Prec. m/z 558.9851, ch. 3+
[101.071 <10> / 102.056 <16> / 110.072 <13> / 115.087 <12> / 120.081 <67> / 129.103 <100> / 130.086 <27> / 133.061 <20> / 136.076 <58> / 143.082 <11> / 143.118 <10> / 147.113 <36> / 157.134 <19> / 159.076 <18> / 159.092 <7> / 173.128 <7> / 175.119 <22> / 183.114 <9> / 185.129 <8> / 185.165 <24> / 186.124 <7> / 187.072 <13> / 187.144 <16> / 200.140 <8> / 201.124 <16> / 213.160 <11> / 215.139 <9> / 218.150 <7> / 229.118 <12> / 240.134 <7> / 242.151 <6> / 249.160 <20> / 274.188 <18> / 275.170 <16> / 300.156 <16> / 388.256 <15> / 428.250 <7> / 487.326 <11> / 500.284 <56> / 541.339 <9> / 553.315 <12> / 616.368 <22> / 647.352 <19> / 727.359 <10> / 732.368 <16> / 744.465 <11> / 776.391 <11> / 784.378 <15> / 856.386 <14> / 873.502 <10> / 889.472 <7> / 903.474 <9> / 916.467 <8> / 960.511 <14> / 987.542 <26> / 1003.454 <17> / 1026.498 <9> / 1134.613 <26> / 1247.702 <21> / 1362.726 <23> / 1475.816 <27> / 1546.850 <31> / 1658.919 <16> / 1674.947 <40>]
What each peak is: y1 +K = 147.113 | y2 +A = 218.150 | y3 +G = 275.170 | y4 +L = 388.256 | y5 +V = 487.326 | y6 +E = 616.368 | y7 +K = 744.465 | y8 +E = 873.502 | y9 +N = 987.542 | y10 +F = 1134.613 | y11 +L = 1247.702 | y12 +D = 1362.726 | y13 +I = 1475.816 | y14 +A = 1546.850 | b2 +KA = 200.140 | b4 +ID = 428.250 | b5 +L = 541.339 | y1-H2O = 129.103 | y1-NH3 = 130.086 | y2-NH3 = 201.124 | b2-NH3 = 183.114 | precursor-NH3(3+) = 553.315 | precursor = 1674.947 | internal LGA = 242.151 | internal AID = 300.156 | E immonium = 102.056 | F immonium = 120.081
Proposed peptide: KAIDLFNEKEVLGAK (very strong)
Error: -1.0 ppm; Bonds covered: 14 of 14; Precursor neutral mass: 1673.933 Da

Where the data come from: Sample organism: Trypanosoma brucei. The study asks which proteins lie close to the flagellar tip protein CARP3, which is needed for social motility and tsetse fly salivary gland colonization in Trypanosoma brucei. Experimental condition: material: cells; time: bloodstream form. The peptides result from digestion with trypsin. Source instrument: Q Exactive. Charge deconvolution was applied to those fragments whose charge was readable.